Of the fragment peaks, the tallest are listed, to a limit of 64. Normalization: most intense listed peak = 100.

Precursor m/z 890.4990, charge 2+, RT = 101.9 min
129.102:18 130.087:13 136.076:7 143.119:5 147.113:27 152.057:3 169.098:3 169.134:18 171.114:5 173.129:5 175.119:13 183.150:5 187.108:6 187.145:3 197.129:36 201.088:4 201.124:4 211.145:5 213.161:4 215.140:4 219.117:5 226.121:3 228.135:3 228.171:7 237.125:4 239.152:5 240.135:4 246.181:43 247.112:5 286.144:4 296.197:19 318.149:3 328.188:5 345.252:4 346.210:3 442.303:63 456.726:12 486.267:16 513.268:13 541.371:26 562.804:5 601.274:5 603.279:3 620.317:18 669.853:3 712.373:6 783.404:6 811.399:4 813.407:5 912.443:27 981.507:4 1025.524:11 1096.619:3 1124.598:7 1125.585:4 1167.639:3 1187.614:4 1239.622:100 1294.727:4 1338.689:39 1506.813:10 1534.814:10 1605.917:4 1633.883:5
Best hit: VRTEPEAEIVDVPVVK, near certain
Molecular formula: C79H134N20O26
Share of listed intensity explained: 80%
Organism: Caenorhabditis elegans
Measured neutral mass: 1778.983 Da
Order not shown by the fragments: V1-E4, P5-A7
Ions assigned: 129.102 y1-H2O+ | 130.087 y1-NH3+ | 147.113 y1+ | 169.134 int(VP-CO) | 197.129 int(VP) | 201.088 int(EA) | 213.161 int(IV) | 228.171 y2-H2O+ | 239.152 b2-NH3+ | 246.181 y2+ | 296.197 int(VPV) | 328.188 int(IVD) | 345.252 y3+ | 442.303 y4+ | 456.726 b8++ | 486.267 b4+ | 513.268 b9++ | 541.371 y5+ | 562.804 b10++ | 620.317 b11++ | 669.853 b12++ | 783.404 b7+ | 912.443 b8+ | 1025.524 b9+ | 1124.598 b10+ | 1239.622 b11+ | 1294.727 y12+ | 1338.689 b12+ | 1506.813 y14-H2O+ | 1534.814 b14+ | 1633.883 b15+

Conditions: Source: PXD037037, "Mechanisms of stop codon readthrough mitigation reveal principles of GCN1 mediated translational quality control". The study covers Caenorhabditis elegans and Homo sapiens. Enzyme used for proteolysis: trypsin. Acquisition: HCD on Q Exactive HF.